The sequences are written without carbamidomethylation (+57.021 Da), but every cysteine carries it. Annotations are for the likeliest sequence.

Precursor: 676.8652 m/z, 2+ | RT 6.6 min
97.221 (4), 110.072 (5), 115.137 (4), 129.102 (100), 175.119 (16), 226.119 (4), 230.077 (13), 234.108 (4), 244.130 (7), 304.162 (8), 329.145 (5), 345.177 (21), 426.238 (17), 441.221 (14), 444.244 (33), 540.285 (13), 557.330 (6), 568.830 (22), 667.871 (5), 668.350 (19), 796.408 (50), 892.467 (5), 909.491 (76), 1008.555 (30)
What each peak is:
909.49 → y7
796.41 → y6
444.24 → b4
1008.56 → y8
568.83 → y9 2+
345.18 → b3
668.35 → y5
426.24 → b4-H2O
175.12 → y1
441.22 → y3
540.29 → y4
304.16 → y2
244.13 → internal-DK
557.33 → b5
892.47 → y7-NH3
110.07 → Imm-H
ID: TDKVIQQVHER, 99%
Monoisotopic mass: 1351.7208 Da
Share of listed intensity explained: 71%
Cleavages seen: 9 of 10
Observed mass: 1351.716 Da
Residues whose order the peaks leave open: T1-D2

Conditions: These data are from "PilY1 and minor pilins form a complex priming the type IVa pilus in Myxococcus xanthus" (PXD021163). The biological material was derived from Myxococcus xanthus DK 1622. Conditions of this sample: strain: DK1622 derivative. The peptides result from digestion with trypsin. Mass spectrometer: Q Exactive.